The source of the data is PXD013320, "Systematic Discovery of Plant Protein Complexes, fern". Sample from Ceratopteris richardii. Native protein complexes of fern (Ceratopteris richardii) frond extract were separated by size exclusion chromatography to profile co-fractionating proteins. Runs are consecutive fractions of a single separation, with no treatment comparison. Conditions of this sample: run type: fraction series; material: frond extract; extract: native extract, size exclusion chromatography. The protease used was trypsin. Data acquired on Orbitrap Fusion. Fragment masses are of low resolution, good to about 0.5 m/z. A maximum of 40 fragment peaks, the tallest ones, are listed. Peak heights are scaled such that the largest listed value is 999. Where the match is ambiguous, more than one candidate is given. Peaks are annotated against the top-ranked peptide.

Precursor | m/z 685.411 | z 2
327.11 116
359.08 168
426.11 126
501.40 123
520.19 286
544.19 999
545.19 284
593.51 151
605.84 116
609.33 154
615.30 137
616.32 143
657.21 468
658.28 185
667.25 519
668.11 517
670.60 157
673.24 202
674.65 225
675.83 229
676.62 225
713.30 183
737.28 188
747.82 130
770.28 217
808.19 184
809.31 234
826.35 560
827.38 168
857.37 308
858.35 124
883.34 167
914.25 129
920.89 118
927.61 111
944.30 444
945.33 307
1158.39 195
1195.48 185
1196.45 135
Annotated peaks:
  327.11 b(3)
  359.08 y(3)
  426.11 b(4)
  544.19 y(5)
  545.19 y(5) isotope
  657.21 y(6)
  658.28 y(6) isotope
  713.30 b(7)
  770.28 y(7)
  809.31 b(8)-NH3
  826.35 b(8)
  827.38 b(8) isotope
  857.37 y(8)
  858.35 y(8) isotope
  883.34 b(9)
  944.30 y(9)
  945.33 y(9) isotope
  1195.48 b(12)
  1196.45 b(12) isotope
Likeliest peptide: IVNVSSILGQLAR (prob. 0.99)
Theoretical neutral mass: 1368.8089 Da
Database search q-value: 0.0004